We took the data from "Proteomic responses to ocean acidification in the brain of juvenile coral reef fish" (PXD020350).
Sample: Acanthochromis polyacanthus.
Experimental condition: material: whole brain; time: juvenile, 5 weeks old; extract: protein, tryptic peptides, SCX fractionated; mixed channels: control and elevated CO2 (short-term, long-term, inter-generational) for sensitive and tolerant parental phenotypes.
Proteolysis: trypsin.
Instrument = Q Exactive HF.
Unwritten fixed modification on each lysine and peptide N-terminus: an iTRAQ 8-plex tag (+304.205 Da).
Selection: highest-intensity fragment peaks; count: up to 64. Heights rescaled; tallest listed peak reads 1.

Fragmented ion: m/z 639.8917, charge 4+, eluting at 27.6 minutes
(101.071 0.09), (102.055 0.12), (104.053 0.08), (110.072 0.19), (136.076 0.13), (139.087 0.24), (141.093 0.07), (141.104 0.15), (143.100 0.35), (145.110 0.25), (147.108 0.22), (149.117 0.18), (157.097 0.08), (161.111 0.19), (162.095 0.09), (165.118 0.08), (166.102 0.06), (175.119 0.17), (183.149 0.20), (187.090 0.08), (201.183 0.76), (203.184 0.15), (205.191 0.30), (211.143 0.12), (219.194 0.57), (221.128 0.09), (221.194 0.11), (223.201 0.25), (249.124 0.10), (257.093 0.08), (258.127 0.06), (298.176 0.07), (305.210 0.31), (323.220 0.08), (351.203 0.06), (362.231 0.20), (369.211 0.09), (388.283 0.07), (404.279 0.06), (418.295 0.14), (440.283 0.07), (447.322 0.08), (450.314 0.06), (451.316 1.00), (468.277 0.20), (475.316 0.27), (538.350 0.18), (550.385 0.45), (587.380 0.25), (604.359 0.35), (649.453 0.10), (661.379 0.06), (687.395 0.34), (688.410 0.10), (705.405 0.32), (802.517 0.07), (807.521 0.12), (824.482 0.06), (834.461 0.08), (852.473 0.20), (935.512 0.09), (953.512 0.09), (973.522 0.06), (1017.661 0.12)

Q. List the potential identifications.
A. GLETFTPGKPLSAVVK, confident, 99%

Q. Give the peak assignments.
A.
102.055 immonium E
298.176 PLS internal
305.210 intact tag
362.231 b1
369.211 PLSA internal
447.322 a2
451.316 y1
468.277 PLSAV internal
475.316 b2
550.385 y2
587.380 PGK internal
604.359 b3
649.453 y3
687.395 b4-H2O
705.405 b4
802.517 y10^2
807.521 y5
824.482 a5
834.461 b5-H2O
852.473 b5
935.512 b6-H2O
953.512 b6
1017.661 y7